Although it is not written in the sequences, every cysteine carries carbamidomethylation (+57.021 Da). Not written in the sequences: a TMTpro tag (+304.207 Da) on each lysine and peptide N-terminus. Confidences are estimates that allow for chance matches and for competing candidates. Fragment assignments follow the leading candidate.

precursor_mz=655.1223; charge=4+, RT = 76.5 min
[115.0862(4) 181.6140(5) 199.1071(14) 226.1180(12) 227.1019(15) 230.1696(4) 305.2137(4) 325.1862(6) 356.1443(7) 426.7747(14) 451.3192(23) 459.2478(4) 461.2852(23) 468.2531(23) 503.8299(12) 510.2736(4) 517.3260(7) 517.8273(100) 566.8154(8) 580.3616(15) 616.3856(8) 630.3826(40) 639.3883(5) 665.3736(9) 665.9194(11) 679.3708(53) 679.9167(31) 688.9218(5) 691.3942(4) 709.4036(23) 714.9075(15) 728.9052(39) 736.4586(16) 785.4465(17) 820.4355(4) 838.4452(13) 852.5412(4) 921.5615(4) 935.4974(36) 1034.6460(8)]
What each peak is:
y1	451.3192
y2	580.3616
y3	709.4036
y4	838.4452
y5	935.4974
y5 2+	468.2531
b2	852.5412
b2 2+	426.7747
b3 2+	510.2736
b4 2+	566.8154
b6 2+	679.3708
b7 2+	728.9052
b8 2+	785.4465
y3-H2O	691.3942
y4-H2O	820.4355
y5-H2O 2+	459.2478
b3-H3PO4	921.5615
b3-H3PO4 2+	461.2852
b4-H3PO4	1034.6460
b4-H3PO4 2+	517.8273
b6-H3PO4 2+	630.3826
b7-H3PO4 2+	679.9167
b8-H3PO4 2+	736.4586
int(PE-CO)	199.1071
int(PQ)	226.1180
int(PE)	227.1019
int(PQV)	325.1862
int(PEE)	356.1443
whole tag	305.2137
Assignment: KDS[Phospho]IPQVLLPEEEK
Assignment confidence: confident
Elemental formula: C96[13C]21H197N20[15N]6O37P
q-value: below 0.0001
Protein's organism: Homo sapiens
Measured neutral mass: 2616.460 Da
Order not fixed by the main ion series: K1-D2, P5-Q6

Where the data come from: Organism of origin: Homo sapiens. The sample: strain: RPE1; material: cells; tmt mix: wild type and Cdh1 mutant, barasertib and untreated. Proteins were cut into peptides with trypsin. The fragmentation method was HCD, and the measurements were made on Orbitrap Eclipse.